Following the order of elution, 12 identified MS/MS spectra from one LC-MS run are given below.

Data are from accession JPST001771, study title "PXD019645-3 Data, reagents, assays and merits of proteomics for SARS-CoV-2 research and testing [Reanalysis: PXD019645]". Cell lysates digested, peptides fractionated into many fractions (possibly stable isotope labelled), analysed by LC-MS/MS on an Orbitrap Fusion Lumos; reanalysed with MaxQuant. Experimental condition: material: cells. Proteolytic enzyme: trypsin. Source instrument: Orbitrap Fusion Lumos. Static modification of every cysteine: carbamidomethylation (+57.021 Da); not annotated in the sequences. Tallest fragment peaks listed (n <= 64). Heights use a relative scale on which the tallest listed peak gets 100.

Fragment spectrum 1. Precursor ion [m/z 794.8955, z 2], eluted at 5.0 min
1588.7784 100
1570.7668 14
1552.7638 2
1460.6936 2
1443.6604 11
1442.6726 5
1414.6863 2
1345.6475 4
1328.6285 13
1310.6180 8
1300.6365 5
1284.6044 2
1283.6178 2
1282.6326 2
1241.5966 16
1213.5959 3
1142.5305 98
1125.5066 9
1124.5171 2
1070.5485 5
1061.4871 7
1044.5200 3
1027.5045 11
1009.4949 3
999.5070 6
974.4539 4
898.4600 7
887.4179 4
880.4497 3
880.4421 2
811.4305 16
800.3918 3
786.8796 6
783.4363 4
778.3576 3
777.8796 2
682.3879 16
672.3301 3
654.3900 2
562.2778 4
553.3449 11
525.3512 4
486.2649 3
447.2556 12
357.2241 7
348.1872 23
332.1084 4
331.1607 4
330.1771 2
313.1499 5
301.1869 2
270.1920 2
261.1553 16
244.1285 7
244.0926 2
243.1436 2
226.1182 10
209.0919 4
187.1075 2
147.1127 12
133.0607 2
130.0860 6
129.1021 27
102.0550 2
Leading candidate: RISPVEESEDVSNK (99%)
PTMs: none | Explained intensity: 82% | Bonds covered: 11 of 13 | Order not shown by the fragments: R1-I2, P4-V5
Ions assigned:
102.06 → immonium E
129.10 → y1-H2O
130.09 → y1-NH3
147.11 → y1
187.11 → int VS
243.14 → y2-H2O
244.13 → y2-NH3
261.16 → y2
270.19 → b2
330.18 → y3-H2O
331.16 → y3-NH3
332.11 → int SED
348.19 → y3
357.22 → b3
447.26 → y4
525.35 → a5
553.34 → b5
562.28 → y5
654.39 → a6
682.39 → b6
778.36 → y7
783.44 → a7
811.43 → b7
880.45 → b8-H2O
898.46 → b8
999.51 → a9
1009.49 → b9-H2O
1027.50 → b9
1124.52 → b10-H2O
1125.51 → b10-NH3
1142.53 → b10
1213.60 → a11
1241.60 → b11
1300.64 → a12
1310.62 → b12-H2O
1328.63 → b12
1414.69 → a13
1442.67 → b13
1588.78 → p

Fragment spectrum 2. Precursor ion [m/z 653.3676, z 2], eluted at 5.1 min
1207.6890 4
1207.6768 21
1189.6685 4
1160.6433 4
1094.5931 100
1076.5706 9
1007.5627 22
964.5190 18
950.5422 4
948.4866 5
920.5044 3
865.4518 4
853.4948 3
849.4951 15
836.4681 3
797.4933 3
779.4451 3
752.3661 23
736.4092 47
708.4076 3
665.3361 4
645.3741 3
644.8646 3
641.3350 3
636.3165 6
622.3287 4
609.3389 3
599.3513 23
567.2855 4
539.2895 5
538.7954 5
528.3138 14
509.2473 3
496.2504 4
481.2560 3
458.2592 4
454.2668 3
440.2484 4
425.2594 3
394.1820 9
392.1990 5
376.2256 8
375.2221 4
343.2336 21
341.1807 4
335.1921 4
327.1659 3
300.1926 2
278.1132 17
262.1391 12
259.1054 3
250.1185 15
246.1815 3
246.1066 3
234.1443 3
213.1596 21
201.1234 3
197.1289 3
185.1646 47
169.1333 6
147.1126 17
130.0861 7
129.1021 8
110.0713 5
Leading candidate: SGNLHLIHVTSK (90%)
PTMs: none | Explained intensity: 9% | Bonds covered: 6 of 11 | Order not shown by the fragments: S1-N3, L4-H5, I7-V9
Ions assigned:
110.07 → immonium H
129.10 → y1-H2O
130.09 → y1-NH3
147.11 → y1
234.14 → y2
259.11 → b3
335.19 → y3
509.25 → b5
622.33 → b6
797.49 → y7

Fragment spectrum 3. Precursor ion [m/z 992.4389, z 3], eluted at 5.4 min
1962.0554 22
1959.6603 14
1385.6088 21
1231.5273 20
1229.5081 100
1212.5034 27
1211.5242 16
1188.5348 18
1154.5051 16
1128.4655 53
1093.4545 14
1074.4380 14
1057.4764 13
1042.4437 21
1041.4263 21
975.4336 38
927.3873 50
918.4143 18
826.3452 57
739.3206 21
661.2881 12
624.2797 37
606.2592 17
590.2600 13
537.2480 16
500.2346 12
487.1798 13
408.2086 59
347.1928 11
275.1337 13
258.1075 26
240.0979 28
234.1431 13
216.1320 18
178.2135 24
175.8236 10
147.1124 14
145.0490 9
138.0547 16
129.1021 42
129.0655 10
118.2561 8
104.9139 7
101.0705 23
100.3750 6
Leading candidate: SKENMAQESSIQEQGVTSNTSDSESSSK (99%)
PTMs: none | Explained intensity: 71% | Bonds covered: 16 of 27 | Order not shown by the fragments: S1-K2, E3-M5, Q7-E8, S9-Q14, G15-V16
Ions assigned:
101.07 → immonium Q
129.10 → y1-H2O
147.11 → y1
216.13 → b2
234.14 → y2
240.10 → int QE-H2O
258.11 → int QE
408.21 → y4
537.25 → y5
590.26 → b5
606.26 → y12-H2O^2
624.28 → y6
661.29 → b6
739.32 → y7
826.35 → y8
918.41 → b8
927.39 → y9
1041.43 → y10
1074.44 → b10-H2O
1128.47 → y11
1188.53 → b11-NH3
1211.52 → y12-H2O
1212.50 → y12-NH3
1229.51 → y12
1385.61 → y14

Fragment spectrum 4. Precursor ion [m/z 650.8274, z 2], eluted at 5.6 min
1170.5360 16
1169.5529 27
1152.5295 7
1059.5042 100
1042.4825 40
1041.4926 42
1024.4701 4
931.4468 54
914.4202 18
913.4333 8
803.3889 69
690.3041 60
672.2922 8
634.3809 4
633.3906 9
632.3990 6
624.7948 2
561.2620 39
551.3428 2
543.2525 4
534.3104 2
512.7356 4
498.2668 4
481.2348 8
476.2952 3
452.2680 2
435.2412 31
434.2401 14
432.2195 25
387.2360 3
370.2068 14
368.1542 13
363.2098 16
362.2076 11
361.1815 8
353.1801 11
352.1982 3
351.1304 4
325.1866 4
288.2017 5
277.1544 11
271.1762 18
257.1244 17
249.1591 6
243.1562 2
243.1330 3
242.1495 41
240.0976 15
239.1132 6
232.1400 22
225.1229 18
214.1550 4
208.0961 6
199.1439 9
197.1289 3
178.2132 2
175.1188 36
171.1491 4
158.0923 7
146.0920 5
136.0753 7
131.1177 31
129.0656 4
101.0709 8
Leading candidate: LQQQLEEAEGR (99%)
PTMs: none | Explained intensity: 72% | Bonds covered: 9 of 10 | Order not shown by the fragments: L1-Q2
Ions assigned:
101.07 → immonium Q
158.09 → y1-NH3
175.12 → y1
214.16 → a2
225.12 → b2-NH3
232.14 → y2
242.15 → b2
243.13 → int LE
257.12 → int QQ
352.20 → b3-H2O
353.18 → b3-NH3
361.18 → y3
370.21 → b3
432.22 → y4
481.23 → b4-NH3
498.27 → b4
543.25 → y5-H2O
561.26 → y5
672.29 → y6-H2O
690.30 → y6
803.39 → y7
913.43 → y8-H2O
914.42 → y8-NH3
931.45 → y8
1041.49 → y9-H2O
1042.48 → y9-NH3
1059.50 → y9
1169.55 → y10-H2O
1170.54 → y10-NH3

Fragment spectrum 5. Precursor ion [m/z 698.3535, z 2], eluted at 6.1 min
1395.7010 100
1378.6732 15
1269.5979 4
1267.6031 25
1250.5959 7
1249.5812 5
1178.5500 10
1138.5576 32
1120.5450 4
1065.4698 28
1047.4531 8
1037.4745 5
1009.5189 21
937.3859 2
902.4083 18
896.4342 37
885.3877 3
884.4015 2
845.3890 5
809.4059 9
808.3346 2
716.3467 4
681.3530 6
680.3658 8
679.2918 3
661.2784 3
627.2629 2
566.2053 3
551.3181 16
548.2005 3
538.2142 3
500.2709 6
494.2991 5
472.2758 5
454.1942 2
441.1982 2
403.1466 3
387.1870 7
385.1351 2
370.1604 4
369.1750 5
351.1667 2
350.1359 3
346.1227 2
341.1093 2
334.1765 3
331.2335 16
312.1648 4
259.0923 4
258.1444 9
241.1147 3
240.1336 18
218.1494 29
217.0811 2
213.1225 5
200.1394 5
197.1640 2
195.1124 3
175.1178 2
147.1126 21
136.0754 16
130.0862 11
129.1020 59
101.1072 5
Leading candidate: KEELSEEGYLAK (99%)
PTMs: none | Explained intensity: 87% | Bonds covered: 11 of 11 | Order not shown by the fragments: none
Ions assigned:
101.11 → a1
129.10 → y1-H2O
130.09 → y1-NH3
136.08 → immonium Y
147.11 → y1
200.14 → y2-H2O
217.08 → int SE
218.15 → y2
240.13 → b2-H2O
241.11 → b2-NH3
258.14 → b2
259.09 → int EE
331.23 → y3
334.18 → int GYL
346.12 → int SEE
350.14 → int EGY
369.18 → b3-H2O
370.16 → b3-NH3
387.19 → b3
403.15 → int SEEG
472.28 → a4
494.30 → y4
500.27 → b4
551.32 → y5
680.37 → y6
716.35 → b6
809.41 → y7
845.39 → b7
884.40 → b8-H2O
885.39 → b8-NH3
896.43 → y8
902.41 → b8
1009.52 → y9
1037.47 → a9
1047.45 → b9-H2O
1065.47 → b9
1120.55 → y10-H2O
1138.56 → y10
1178.55 → b10
1267.60 → y11
1395.70 → p

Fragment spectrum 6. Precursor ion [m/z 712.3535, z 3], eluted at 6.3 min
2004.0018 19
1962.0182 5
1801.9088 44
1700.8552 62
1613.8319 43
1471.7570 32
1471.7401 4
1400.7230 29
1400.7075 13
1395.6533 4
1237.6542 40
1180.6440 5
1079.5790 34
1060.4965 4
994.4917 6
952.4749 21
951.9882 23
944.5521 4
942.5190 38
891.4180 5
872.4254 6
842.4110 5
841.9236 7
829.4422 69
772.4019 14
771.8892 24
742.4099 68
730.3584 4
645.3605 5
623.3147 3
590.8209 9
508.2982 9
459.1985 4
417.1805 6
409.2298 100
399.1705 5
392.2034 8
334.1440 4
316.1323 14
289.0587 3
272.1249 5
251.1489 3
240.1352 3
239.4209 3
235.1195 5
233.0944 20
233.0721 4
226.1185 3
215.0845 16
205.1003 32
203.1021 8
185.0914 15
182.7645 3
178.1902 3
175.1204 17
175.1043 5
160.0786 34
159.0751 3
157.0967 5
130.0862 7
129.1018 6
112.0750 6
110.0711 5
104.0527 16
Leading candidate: MTTTSAAAYGTHLSPHVPHR (99%)
PTMs: none | Explained intensity: 82% | Bonds covered: 18 of 19 | Order not shown by the fragments: P18-H19
Ions assigned:
104.05 → immonium M
110.07 → immonium H
157.10 → int SP-CO
159.08 → int SA
175.12 → y1
185.09 → int SP
203.10 → int TT
205.10 → a2
215.08 → b2-H2O
233.09 → b2
235.12 → int PH
251.15 → int HL
316.13 → b3-H2O
334.14 → b3
392.20 → y3-NH3
409.23 → y3
417.18 → b4-H2O
459.20 → int YGTH
508.30 → y4
590.82 → y10^2
645.36 → y5
742.41 → y6
771.89 → y14^2
829.44 → y7
841.92 → y16-H2O^2
842.41 → y16-NH3^2
942.52 → y8
951.99 → y18^2
1079.58 → y9
1180.64 → y10
1237.65 → y11
1400.72 → y12
1471.76 → y13
1613.83 → y15
1700.86 → y16
1801.91 → y17
2004.00 → y19

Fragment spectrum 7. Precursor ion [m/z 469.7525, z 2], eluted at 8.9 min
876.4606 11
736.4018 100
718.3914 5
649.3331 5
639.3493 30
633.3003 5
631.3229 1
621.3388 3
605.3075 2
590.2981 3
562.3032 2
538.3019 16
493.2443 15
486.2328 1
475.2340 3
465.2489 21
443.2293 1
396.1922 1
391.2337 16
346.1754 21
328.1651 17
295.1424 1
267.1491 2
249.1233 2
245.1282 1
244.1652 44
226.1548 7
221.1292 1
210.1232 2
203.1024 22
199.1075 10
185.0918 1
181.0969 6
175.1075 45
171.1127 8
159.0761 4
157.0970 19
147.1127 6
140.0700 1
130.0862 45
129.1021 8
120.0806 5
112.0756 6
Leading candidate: TTPTFFPK (99%)
PTMs: none | Explained intensity: 84% | Bonds covered: 6 of 7 | Order not shown by the fragments: none
Ions assigned:
120.08 → immonium F
129.10 → y1-H2O
130.09 → y1-NH3
147.11 → y1
171.11 → int TP-CO
175.11 → a2
181.10 → int TP-H2O
185.09 → b2-H2O
199.11 → int TP
203.10 → b2
221.13 → int TF-CO
226.15 → y2-H2O
244.17 → y2
245.13 → int FP
249.12 → int TF
267.15 → int FF-CO
295.14 → int FF
328.17 → int PTF-H2O
346.18 → int PTF
391.23 → y3
396.19 → int TFF
493.24 → int PTFF
538.30 → y4
590.30 → int PTFFP
621.34 → y5-H2O
639.35 → y5
718.39 → y6-H2O
736.40 → y6

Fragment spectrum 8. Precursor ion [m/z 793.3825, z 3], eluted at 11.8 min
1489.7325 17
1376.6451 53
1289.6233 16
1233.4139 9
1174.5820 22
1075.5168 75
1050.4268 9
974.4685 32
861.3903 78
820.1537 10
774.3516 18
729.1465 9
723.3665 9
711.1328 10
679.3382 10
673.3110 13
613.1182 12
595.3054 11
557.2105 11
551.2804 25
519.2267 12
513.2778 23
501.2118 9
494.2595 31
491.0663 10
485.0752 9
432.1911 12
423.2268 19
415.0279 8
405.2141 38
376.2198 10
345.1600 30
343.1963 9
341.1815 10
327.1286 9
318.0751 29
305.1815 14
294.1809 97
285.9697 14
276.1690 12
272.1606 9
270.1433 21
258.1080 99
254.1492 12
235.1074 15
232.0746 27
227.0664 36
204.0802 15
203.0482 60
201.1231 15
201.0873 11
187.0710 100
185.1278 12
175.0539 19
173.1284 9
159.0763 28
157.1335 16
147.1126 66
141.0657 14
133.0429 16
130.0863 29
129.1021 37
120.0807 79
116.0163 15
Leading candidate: GEALSSLCALSDVTISTCHASAK (99%)
PTMs: only the fixed ones | Explained intensity: 56% | Bonds covered: 15 of 22 | Order not shown by the fragments: G1-E2, L4-A9, S21-A22
Ions assigned:
129.10 → y1-H2O
130.09 → y1-NH3
133.04 → immonium C(cam)
147.11 → y1
157.13 → int AL-CO
159.08 → a2
185.13 → int AL
187.07 → b2
201.09 → int EA
201.12 → y2-NH3
204.08 → int CA-CO
232.07 → int CA
254.15 → int ALS-H2O
258.11 → b3
272.16 → int ALS
305.18 → y3
345.16 → int LCA
376.22 → y4
432.19 → int SLCA
513.28 → y5
673.31 → y6
774.35 → y7
861.39 → y8
974.47 → y9
1075.52 → y10
1174.58 → y11
1289.62 → y12
1376.65 → y13
1489.73 → y14

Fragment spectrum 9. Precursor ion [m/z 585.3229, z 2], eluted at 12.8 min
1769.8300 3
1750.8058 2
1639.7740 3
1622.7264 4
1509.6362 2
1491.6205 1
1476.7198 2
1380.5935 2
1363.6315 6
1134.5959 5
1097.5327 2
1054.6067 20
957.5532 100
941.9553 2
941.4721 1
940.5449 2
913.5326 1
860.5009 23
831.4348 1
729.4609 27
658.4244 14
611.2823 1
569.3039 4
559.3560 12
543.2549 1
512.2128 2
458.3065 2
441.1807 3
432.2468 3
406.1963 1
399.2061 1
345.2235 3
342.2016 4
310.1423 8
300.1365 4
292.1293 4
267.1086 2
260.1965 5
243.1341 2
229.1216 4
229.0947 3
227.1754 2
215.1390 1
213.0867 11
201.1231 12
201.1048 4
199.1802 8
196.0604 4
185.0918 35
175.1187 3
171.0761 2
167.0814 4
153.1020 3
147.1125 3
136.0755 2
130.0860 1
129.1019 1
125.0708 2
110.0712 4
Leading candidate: DPPMAVTLGLR (99%)
PTMs: none | Explained intensity: 73% | Bonds covered: 9 of 10 | Order not shown by the fragments: G9-L10
Ions assigned:
175.12 → y1
185.09 → a2
201.12 → int VT
213.09 → b2
215.14 → int TL
292.13 → b3-H2O
300.14 → int PMA
310.14 → b3
345.22 → y3
399.21 → int PMAV
441.18 → b4
458.31 → y4
512.21 → b5
559.36 → y5
611.28 → b6
658.42 → y6
729.46 → y7
860.50 → y8
957.55 → y9
1054.61 → y10

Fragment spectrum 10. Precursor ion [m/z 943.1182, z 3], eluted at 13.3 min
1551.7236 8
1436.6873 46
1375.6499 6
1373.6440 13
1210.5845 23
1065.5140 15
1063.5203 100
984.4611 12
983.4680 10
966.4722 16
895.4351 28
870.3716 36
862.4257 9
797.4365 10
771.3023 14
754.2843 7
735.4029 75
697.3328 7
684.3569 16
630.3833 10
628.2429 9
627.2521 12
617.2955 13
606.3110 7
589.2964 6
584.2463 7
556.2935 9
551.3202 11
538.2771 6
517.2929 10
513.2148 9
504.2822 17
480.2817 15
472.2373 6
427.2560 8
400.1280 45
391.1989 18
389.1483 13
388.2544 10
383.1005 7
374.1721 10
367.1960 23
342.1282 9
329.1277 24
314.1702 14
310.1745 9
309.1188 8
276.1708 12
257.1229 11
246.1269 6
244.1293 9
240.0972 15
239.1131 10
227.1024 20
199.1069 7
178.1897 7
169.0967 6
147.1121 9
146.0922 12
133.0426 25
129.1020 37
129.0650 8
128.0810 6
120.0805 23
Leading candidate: QQCLDSGVLFKDPEFPACPSALGYK (99%)
PTMs: only the fixed ones | Explained intensity: 79% | Bonds covered: 13 of 24 | Order not shown by the fragments: C3-K11, P13-E14, P19-S20
Ions assigned:
120.08 → immonium F
129.10 → y1-H2O
133.04 → immonium C(cam)
147.11 → y1
169.10 → int PA
199.11 → int PE-CO
227.10 → int PE
239.11 → b2-H2O
240.10 → b2-NH3
244.13 → int KD
257.12 → b2
276.17 → int FK
310.17 → y2
329.13 → int PAC
342.13 → int DPE
367.20 → y3
374.17 → int PEF
389.15 → int CLD
391.20 → int FKD
400.13 → b3-NH3
480.28 → y4
504.28 → int LFKD
513.21 → b4-NH3
551.32 → y5
584.25 → int PACPSA
589.30 → int PSALGY
627.25 → b5-H2O
628.24 → b5-NH3
735.40 → y7
771.30 → b7-H2O
870.37 → b8-H2O
895.44 → y8
966.47 → y9
983.47 → b9-H2O
984.46 → b9-NH3
1063.52 → y10
1210.58 → y11
1373.64 → b12-H2O
1436.69 → y13
1551.72 → y14

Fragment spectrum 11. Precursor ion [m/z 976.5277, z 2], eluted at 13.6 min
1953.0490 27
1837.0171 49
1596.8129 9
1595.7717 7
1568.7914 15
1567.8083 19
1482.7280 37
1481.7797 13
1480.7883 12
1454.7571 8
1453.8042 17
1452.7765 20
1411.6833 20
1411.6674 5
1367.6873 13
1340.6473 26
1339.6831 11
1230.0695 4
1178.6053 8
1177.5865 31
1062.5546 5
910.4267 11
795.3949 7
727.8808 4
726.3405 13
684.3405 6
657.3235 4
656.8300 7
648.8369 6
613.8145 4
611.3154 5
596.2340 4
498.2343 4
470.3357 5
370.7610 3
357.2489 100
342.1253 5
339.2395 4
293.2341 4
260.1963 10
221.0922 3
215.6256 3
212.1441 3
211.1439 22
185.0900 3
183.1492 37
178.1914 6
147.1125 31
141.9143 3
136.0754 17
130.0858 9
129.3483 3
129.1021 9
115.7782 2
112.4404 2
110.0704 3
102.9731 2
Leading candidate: DPEDRIPSPLGYAAIPIK (99%)
PTMs: none | Explained intensity: 63% | Bonds covered: 11 of 17 | Order not shown by the fragments: P2-E3, D4-I6, P7-S8, P9-G11
Ions assigned:
129.10 → y1-H2O
130.09 → y1-NH3
136.08 → immonium Y
147.11 → y1
183.15 → int IP-CO
185.09 → a2
211.14 → int IP
221.09 → int GY
260.20 → y2
339.24 → y3-H2O
342.13 → b3
357.25 → y3
470.34 → y4
596.23 → b5-NH3
611.32 → int PEDRI
726.34 → b6
910.43 → b8
1177.59 → b11
1340.65 → b12
1411.68 → b13
1482.73 → b14
1837.02 → y17

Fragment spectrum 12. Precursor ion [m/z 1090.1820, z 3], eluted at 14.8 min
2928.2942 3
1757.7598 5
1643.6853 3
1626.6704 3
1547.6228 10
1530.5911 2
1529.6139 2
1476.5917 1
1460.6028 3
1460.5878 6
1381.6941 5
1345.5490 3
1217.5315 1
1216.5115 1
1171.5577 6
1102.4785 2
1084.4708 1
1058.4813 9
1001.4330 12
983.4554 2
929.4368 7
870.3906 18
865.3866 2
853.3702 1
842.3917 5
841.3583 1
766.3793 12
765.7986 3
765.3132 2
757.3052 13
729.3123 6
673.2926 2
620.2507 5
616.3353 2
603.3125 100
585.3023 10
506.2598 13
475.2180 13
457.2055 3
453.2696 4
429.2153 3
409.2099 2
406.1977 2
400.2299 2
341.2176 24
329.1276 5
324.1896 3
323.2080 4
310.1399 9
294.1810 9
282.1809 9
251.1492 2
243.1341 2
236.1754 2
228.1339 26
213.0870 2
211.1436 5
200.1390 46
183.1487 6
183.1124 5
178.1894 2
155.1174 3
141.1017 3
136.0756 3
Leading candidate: NLLPACYQHLMTNEDSPIIEYYPPDFK (90%)
PTMs: only the fixed ones | Explained intensity: 73% | Bonds covered: 11 of 26 | Order not shown by the fragments: N1-L2, P4-S16, P17-I18, F26-K27
Ions assigned:
136.08 → immonium Y
183.15 → int LP-CO
200.14 → a2
211.14 → int LP
213.09 → int PD
228.13 → b2
243.13 → int IE
251.15 → int HL
282.18 → int LPA
294.18 → y2
310.14 → int PPD
323.21 → b3-H2O
324.19 → b3-NH3
329.13 → int PAC
341.22 → b3
406.20 → int IEY
409.21 → y3
453.27 → int PIIE
457.21 → int PPDF
506.26 → y4
585.30 → y5-H2O
603.31 → y5
616.34 → int PIIEY
620.25 → int PACYQ
757.31 → int PACYQH
766.38 → y6
929.44 → y7
1058.48 → y8
1171.56 → y9
1381.69 → y11
2928.29 → y24